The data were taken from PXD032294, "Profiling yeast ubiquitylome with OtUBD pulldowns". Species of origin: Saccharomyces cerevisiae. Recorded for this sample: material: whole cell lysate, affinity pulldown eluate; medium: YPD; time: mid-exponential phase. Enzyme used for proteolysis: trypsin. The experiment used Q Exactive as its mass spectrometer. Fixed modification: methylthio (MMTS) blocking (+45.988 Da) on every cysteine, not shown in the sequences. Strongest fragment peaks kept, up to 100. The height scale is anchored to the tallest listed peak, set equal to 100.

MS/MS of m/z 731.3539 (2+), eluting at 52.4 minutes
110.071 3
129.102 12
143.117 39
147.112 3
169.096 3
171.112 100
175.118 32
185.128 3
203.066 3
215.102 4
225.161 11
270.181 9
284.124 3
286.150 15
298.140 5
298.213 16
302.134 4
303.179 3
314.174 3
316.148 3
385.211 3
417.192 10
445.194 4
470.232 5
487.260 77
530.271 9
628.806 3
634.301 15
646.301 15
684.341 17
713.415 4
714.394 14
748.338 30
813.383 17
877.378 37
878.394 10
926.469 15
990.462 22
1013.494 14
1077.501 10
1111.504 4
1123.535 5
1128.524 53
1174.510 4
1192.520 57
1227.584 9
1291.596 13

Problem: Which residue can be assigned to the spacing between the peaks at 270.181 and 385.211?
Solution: Peak-to-peak difference 115.030; matches asparagine (N) with deamidation, residue mass 115.027.

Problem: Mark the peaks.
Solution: 175.12 y1 +R, 303.18 y2 +Q, 487.26 y4 +PS, 634.30 y5 +M[Oxidation], 748.34 y6 +N, 877.38 y7 +E, 990.46 y8 +L, 1077.50 y9 +S, 1192.52 y10 +N[Deamidated], 1291.60 y11 +V, 646.30 y11++, 171.11 b2 +VA, 270.18 b3 +V, 385.21 b4 +N[Deamidated], 286.15 y2-NH3, 470.23 y4-NH3, 684.34 y6-CH4SO, 813.38 y7-CH4SO, 926.47 y8-CH4SO, 1013.49 y9-CH4SO, 1128.52 y10-CH4SO, 1174.51 y10-H2O, 143.12 a2, 203.07 internal N[Deamidated]S, 215.10 internal VN[Deamidated], 284.12 internal VN[Deamidated]S-H2O, 298.14 internal N[Deamidated]SL-H2O, 302.13 internal VN[Deamidated]S, 316.15 internal N[Deamidated]SL, 445.19 internal N[Deamidated]SLE

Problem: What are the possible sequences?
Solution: {"VAVN[Deamidated]SLENM[Oxidation]PSQR": "99%"}

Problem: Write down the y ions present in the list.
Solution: y1, y2, y4, y5, y6, y7, y8, y9, y10 and y11.

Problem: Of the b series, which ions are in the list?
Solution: b2, b3 and b4.

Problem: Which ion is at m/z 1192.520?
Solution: The identity of the m/z 1192.520 peak is y10: the last 10 residues (NSLENMPSQR), charge 1+.

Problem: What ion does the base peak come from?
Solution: The ion at m/z 171.112 is b2, corresponding to the first 2 residues (VA), charge 1+.